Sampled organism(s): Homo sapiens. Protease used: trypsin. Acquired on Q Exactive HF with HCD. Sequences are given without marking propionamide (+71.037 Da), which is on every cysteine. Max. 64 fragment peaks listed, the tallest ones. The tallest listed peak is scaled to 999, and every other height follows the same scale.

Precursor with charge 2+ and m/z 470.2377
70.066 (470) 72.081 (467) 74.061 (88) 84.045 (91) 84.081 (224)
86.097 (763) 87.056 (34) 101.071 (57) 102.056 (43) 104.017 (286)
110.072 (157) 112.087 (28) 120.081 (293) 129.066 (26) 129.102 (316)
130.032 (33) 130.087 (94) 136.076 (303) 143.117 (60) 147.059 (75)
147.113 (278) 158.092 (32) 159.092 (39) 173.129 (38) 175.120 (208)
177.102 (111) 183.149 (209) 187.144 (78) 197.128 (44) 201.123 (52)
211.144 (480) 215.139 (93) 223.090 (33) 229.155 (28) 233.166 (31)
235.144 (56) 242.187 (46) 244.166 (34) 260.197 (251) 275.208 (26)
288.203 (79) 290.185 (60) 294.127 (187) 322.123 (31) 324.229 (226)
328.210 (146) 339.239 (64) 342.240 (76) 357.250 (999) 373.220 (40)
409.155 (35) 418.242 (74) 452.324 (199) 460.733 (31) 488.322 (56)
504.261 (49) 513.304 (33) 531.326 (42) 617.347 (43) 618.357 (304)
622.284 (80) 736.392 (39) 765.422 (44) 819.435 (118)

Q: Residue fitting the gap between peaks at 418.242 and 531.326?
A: A residue mass of 113.084, that of leucine or isoleucine (L/I), matches the observed gap of 113.084.

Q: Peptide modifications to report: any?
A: None to report.

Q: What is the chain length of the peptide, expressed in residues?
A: Residues: 8.

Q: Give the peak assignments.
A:
- 175.120: y1+
- 418.242: y4+
- 531.326: y5+
- 618.357: y6+
- 765.422: y7+
- 322.123: b2+
- 409.155: b3+
- 158.092: y1-NH3+
- 147.059: a1+
- 294.127: a2+
- 74.061: Imm-T
- 86.097: Imm-L/I
- 112.087: Imm-R-NH3
- 120.081: Imm-F

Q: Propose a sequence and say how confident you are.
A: CFSLAATR (95%)

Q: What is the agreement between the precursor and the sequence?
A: Against the calculated m/z of 470.2395, the error is -3.8 ppm.

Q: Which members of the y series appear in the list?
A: y1, y4, y5, y6 and y7.